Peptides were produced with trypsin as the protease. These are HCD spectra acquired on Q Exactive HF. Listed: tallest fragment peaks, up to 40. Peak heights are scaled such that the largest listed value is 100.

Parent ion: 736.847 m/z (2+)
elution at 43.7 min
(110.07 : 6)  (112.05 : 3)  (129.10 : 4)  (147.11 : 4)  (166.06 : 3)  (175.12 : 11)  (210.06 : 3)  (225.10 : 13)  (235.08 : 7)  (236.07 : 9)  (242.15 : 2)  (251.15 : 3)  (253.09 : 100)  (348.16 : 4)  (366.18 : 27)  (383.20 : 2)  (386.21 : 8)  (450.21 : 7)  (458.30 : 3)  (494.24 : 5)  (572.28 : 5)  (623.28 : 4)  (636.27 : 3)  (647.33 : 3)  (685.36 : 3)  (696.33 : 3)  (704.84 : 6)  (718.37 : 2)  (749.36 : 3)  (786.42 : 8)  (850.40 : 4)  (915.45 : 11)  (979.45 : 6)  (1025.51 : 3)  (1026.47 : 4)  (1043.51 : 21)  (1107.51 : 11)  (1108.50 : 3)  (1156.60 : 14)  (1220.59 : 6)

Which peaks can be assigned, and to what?
175.12  y1 +R
450.21  y3 +QM[Oxidation]
636.27  y5 +AD
749.36  y6 +L
850.40  y7 +T
979.45  y8 +E
1107.51  y9 +Q
1220.59  y10 +I
253.09  b2 +DH
366.18  b3 +I
494.24  b4 +Q
623.28  b5 +E
386.21  y3-CH4SO
572.28  y5-CH4SO
685.36  y6-CH4SO
786.42  y7-CH4SO
915.45  y8-CH4SO
1043.51  y9-CH4SO
1156.60  y10-CH4SO
235.08  b2-H2O
348.16  b3-H2O
225.10  a2
704.84  prec-CH4SO^2
242.15  int. IQ
251.15  int. HI
110.07  imm H

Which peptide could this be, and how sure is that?
- DHIQETLADQM[Oxidation]R, very strong

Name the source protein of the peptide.
Protein containing ALS2cr12 (ALS2CR12) signature (ddn-1, Q95Q93, Caenorhabditis elegans), residues 359 to 370.

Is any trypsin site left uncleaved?
It has none.

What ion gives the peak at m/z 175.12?
The peak at m/z 175.12 is the ion y1, which here means the last residue (R), charge 1+.

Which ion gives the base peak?
What appears at m/z 253.09 is b2, namely the first 2 residues (DH), charge 1+.